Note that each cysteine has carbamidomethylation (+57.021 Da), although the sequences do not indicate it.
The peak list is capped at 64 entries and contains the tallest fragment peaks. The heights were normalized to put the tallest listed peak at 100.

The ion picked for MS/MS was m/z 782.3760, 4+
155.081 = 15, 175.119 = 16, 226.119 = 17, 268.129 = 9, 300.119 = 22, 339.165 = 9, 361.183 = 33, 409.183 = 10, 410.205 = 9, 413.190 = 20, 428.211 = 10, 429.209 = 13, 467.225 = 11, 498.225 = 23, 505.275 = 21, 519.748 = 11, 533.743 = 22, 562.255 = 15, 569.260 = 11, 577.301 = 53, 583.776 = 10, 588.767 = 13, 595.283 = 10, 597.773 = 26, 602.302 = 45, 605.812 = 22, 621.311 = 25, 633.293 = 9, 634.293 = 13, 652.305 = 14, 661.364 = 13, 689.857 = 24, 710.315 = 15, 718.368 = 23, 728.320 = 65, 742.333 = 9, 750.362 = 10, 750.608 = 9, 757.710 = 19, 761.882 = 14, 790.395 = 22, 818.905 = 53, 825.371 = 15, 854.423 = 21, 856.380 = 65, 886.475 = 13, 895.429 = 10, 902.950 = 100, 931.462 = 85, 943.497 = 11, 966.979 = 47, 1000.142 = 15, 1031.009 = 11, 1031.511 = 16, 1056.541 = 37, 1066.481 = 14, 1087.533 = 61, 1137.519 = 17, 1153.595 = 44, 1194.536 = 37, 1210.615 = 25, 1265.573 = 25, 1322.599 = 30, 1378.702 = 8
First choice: not identified
Precursor neutral mass: 3125.475 Da

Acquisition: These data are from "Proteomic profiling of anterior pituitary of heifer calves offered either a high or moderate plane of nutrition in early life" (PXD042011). The sample under study is from Bos taurus. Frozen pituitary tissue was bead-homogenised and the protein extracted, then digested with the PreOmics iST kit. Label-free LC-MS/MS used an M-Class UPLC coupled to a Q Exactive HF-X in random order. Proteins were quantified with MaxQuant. Recorded for this sample: material: anterior pituitary; time: 21 weeks of age. The digesting enzyme was trypsin. Fragment ions were generated by HCD.